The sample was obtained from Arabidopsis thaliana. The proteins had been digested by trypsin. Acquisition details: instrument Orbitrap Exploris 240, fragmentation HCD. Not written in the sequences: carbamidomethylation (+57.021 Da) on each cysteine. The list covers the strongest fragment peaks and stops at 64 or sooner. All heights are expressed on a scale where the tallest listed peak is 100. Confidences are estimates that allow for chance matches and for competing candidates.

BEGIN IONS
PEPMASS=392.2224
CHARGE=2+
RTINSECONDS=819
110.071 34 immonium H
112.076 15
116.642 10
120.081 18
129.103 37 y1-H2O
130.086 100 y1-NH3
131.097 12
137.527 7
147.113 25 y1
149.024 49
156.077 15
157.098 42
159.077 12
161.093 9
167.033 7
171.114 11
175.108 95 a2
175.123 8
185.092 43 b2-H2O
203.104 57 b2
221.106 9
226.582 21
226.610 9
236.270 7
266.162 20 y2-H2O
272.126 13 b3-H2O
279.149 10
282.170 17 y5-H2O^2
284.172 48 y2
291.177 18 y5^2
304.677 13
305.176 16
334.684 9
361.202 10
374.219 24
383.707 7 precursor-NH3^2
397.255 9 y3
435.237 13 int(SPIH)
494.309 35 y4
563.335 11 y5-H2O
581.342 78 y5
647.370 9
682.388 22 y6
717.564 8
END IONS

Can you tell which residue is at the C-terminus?
Lysine (K)

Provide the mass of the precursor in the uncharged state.
Result 782.430 Da; calc: (m/z − 1.00728) × 2.

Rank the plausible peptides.
1. TTSPIHK - 99%

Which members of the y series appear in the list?
y1, y2, y3, y4, y5 and y6.

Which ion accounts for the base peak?
That's y1-NH3 at m/z 130.086, in other words the last residue (K), charge 1+ after loss of ammonia.

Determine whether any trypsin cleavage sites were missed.
It has none.